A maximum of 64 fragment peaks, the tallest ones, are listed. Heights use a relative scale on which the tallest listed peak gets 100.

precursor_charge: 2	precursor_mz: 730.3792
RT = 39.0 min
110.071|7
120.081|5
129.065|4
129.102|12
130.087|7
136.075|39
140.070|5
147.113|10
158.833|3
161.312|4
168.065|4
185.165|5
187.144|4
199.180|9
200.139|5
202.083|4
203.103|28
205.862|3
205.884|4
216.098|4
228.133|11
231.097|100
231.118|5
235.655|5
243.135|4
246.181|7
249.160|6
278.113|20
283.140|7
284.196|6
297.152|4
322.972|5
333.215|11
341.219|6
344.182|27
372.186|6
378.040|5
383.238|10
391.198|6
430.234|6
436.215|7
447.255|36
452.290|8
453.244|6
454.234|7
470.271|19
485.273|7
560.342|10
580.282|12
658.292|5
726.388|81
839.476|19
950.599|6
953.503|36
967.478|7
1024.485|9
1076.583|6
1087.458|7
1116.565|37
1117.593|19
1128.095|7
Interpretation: TEIYNLGAQSHVK
Confidence: very strong, 99%
Runners-up: -
Mods: none | Elemental formula: C64H102N18O21 | Calculated monoisotopic mass: 1458.7467 Da | Precursor error: -1.9 ppm | Intensity explained: 65% | Organism: Homo sapiens | Residues whose order the peaks leave open: T1-E2, G7-Q9
Ions assigned:
110.071|7 imm. H
120.081|5 unassigned
129.065|4 internal-GA
129.102|12 y1-18
130.087|7 y1-17
136.075|39 imm. Y
140.070|5 unassigned
147.113|10 y1
158.833|3 unassigned
161.312|4 unassigned
168.065|4 unassigned
185.165|5 unassigned
187.144|4 unassigned
199.180|9 unassigned
200.139|5 internal-NL-28
202.083|4 unassigned
203.103|28 a2
205.862|3 unassigned
205.884|4 unassigned
216.098|4 internal-QS
228.133|11 internal-NL
231.097|100 b2
231.118|5 unassigned
235.655|5 unassigned
243.135|4 internal-EI
246.181|7 y2
249.160|6 unassigned
278.113|20 internal-YN
283.140|7 unassigned
284.196|6 unassigned
297.152|4 unassigned
322.972|5 unassigned
333.215|11 unassigned
341.219|6 unassigned
344.182|27 b3
372.186|6 unassigned
378.040|5 unassigned
383.238|10 y3
391.198|6 internal-IYN
430.234|6 unassigned
436.215|7 unassigned
447.255|36 unassigned
452.290|8 unassigned
453.244|6 y4-17
454.234|7 unassigned
470.271|19 y4
485.273|7 unassigned
560.342|10 unassigned
580.282|12 unassigned
658.292|5 unassigned
726.388|81 y7
839.476|19 y8
950.599|6 unassigned
953.503|36 y9
967.478|7 unassigned
1024.485|9 unassigned
1076.583|6 unassigned
1087.458|7 unassigned
1116.565|37 y10
1117.593|19 unassigned
1128.095|7 unassigned

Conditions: In terms of species, the sample is from Homo sapiens. Spectra were acquired by HCD fragmentation.